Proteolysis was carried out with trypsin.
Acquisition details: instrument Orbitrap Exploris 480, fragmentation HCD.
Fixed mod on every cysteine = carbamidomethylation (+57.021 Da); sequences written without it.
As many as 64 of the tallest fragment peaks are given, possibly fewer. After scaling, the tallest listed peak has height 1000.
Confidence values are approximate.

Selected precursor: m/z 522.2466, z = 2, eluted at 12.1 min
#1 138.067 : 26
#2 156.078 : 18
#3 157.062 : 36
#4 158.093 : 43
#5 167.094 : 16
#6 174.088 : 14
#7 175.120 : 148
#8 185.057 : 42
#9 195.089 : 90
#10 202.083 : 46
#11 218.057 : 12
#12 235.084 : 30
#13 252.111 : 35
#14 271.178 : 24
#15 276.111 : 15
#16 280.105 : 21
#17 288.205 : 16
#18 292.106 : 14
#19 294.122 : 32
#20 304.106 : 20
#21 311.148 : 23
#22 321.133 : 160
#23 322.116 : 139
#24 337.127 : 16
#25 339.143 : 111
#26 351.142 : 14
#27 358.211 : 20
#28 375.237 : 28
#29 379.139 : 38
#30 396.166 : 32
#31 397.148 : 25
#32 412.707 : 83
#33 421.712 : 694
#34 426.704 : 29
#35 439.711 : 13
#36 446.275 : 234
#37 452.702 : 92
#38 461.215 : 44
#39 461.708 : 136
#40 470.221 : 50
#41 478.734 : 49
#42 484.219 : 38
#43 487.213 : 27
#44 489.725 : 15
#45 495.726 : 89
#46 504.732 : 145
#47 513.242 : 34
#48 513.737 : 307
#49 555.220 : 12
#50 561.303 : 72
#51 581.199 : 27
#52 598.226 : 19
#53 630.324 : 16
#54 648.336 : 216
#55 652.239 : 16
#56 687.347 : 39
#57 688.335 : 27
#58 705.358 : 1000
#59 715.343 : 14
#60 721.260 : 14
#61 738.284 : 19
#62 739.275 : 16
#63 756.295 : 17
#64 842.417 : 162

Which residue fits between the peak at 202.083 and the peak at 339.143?
The distance between the peaks is 137.060, which fits the residue mass of histidine (H), 137.059.

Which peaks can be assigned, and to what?
175.120 y1 +R | 288.205 y2 +L | 375.237 y3 +S | 446.275 y4 +A | 561.303 y5 +D | 648.336 y6 +S | 705.358 y7 +G | 842.417 y8 +H | 421.712 y8++ | 478.734 y9++ +N | 202.083 b2 +SN | 339.143 b3 +H | 396.166 b4 +G | 598.226 b6 +SD | 756.295 b8 +AS | 158.093 y1-NH3 | 271.178 y2-NH3 | 358.211 y3-NH3 | 630.324 y6-H2O | 687.347 y7-H2O | 688.335 y7-NH3 | 412.707 y8-H2O++ | 470.221 y9-NH3++ | 185.057 b2-NH3 | 321.133 b3-H2O | 322.116 b3-NH3 | 379.139 b4-NH3 | 581.199 b6-NH3 | 652.239 b7-NH3 | 738.284 b8-H2O | 739.275 b8-NH3 | 174.088 a2 | 311.148 a3 | 513.242 p-H2O++ | 513.737 p-NH3++ | 167.094 HG-CO internal | 195.089 HG internal | 252.111 NH internal | 397.148 HGSD internal

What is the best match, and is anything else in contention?
SNHGSDASLR, probability 99%

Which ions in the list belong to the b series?
b2, b3, b4, b6 and b8.

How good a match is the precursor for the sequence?
m/z (calc) = 522.2469; error = -0.5 ppm.

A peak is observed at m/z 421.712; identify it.
mz=421.712; ion=y8++; description=the last 8 residues (HGSDASLR), charge 2+

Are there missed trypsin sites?
No site was missed.